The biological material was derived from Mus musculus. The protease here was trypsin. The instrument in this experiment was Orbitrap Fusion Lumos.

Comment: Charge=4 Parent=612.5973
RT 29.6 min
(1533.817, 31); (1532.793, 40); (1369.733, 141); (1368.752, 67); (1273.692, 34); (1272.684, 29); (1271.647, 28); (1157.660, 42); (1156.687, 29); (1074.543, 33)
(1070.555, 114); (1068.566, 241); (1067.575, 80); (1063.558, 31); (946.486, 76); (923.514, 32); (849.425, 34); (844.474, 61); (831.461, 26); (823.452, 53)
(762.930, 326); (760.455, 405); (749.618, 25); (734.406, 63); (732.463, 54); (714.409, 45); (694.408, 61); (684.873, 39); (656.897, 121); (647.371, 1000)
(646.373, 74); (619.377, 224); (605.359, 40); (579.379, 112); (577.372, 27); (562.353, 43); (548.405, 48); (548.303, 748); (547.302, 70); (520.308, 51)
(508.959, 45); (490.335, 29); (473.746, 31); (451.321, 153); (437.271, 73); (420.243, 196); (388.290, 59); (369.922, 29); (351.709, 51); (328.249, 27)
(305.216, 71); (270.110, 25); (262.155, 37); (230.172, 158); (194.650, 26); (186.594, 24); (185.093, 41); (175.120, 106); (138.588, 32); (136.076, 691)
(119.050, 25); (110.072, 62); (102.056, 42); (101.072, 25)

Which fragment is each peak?
mz,ion
647.371,b3
548.303,b2
136.076,imm(Y)
760.455,b4
762.930,y8²⁺
619.377,a3
420.243,b1
451.321,y1
656.897,y6²⁺
579.379,y2
946.486,internal PDGK(+304.21)ED
305.216,intact tag
734.406,internal DGK(+304.21)E
694.408,y3
844.474,y9²⁺
732.463,a4
823.452,y4
520.308,a2
508.959,y8³⁺
714.409,y7²⁺
562.353,y2-NH3
102.056,imm(E)
605.359,internal DGK(+304.21)
923.514,b5
490.335,internal GK(+304.21)
831.461,internal PDGK(+304.21)E
101.072,imm(Q)
270.110,internal PDG

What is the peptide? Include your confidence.
(+304.21)-DQVIYPDGK(+304.21)EDQK(+304.21)
Reliability: 99%

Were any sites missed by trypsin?
Missed sites: 1, after K9.

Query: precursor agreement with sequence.
Using the theoretical m/z of 612.5954, one obtains an error of +3.1 ppm.

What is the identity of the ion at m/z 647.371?
The signal at m/z 647.371 is annotated b3: the first 3 residues (DQV), charge 1+.